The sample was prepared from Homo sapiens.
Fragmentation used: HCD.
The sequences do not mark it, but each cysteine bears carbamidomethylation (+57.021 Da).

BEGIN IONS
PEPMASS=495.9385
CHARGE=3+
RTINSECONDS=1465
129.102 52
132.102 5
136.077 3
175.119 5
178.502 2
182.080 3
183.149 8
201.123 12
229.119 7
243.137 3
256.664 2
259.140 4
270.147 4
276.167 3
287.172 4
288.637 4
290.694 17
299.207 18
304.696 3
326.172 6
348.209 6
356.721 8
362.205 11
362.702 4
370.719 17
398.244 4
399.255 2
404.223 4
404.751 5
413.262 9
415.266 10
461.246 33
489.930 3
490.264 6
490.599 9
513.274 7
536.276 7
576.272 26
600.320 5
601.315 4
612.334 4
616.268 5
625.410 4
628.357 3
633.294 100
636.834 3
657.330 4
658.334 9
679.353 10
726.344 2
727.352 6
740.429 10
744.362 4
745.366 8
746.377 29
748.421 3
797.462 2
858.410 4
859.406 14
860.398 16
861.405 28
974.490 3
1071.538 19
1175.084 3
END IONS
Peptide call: KGTKPIDLGN(deam)GQTR
ID confidence: firm
Alternative assignments: none found
PTMs: deamidation on N10; Formula: C62H108N20O22; Theoretical neutral mass: 1484.7947 Da; Precursor error: -0.7 ppm; Share of listed intensity explained: 62%; Cleavages seen: 12 of 13; From protein: Fumarylacetoacetase (FAH, P16930); Species: Homo sapiens; Neutral mass: 1484.794 Da; Stretches of unproven order: G2-T3
Peaks accounted for: {"y6": 633.294, "y4": 461.246, "y7": 746.377, "y8": 861.405, "y5": 576.272, "y10": 1071.538, "b7(2+)": 370.719, "ID-CO internal": 201.123, "b7-NH3(2+)": 362.205, "b7": 740.429, "b4": 415.266, "y13(2+)": 679.353, "parent-NH3(3+) isotope": 490.599, "y10(2+)": 536.276, "ID internal": 229.119, "PID internal": 326.172, "parent-NH3(3+)": 490.264, "y1": 175.119, "y6-NH3": 616.268, "y11(2+)": 600.320, "b3-NH3": 270.147, "b4-NH3": 398.244, "y5(2+)": 288.637, "b3": 287.172, "y3": 404.223, "b6": 625.410, "y2-NH3": 259.140, "b6-NH3(2+)": 304.696, "y2": 276.167, "parent-H2O(3+)": 489.930, "y9": 974.490, "b5(2+)": 256.664}